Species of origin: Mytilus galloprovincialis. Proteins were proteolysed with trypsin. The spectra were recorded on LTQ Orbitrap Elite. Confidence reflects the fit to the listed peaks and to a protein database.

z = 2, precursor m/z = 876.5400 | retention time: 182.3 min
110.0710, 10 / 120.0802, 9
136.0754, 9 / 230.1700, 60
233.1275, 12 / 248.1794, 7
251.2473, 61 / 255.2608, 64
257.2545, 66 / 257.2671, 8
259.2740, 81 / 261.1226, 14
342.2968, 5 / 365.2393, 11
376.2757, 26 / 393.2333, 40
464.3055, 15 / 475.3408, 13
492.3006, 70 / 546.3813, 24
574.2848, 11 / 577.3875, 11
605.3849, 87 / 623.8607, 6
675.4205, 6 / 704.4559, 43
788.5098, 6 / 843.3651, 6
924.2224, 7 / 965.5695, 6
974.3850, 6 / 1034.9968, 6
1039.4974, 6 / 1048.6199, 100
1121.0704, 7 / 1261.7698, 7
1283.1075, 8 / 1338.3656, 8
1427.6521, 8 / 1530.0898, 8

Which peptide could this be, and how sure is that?
(tmt)-YVLVPYIEAVK(tmt), 0.99

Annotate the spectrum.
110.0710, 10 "?" / 120.0802, 9 "?"
136.0754, 9 "Imm-Y" / 230.1700, 60 "intact tag"
233.1275, 12 "int. PY-CO" / 248.1794, 7 "?"
251.2473, 61 "?" / 255.2608, 64 "?"
257.2545, 66 "?" / 257.2671, 8 "?"
259.2740, 81 "?" / 261.1226, 14 "int. PY"
342.2968, 5 "?" / 365.2393, 11 "a1"
376.2757, 26 "y1" / 393.2333, 40 "b1"
464.3055, 15 "a2" / 475.3408, 13 "y2"
492.3006, 70 "b2" / 546.3813, 24 "y3"
574.2848, 11 "int. PYIEA" / 577.3875, 11 "a3"
605.3849, 87 "b3" / 623.8607, 6 "?"
675.4205, 6 "y4" / 704.4559, 43 "b4"
788.5098, 6 "y5" / 843.3651, 6 "?"
924.2224, 7 "?" / 965.5695, 6 "?"
974.3850, 6 "?" / 1034.9968, 6 "?"
1039.4974, 6 "?" / 1048.6199, 100 "y7"
1121.0704, 7 "?" / 1261.7698, 7 "?"
1283.1075, 8 "?" / 1338.3656, 8 "?"
1427.6521, 8 "?" / 1530.0898, 8 "?"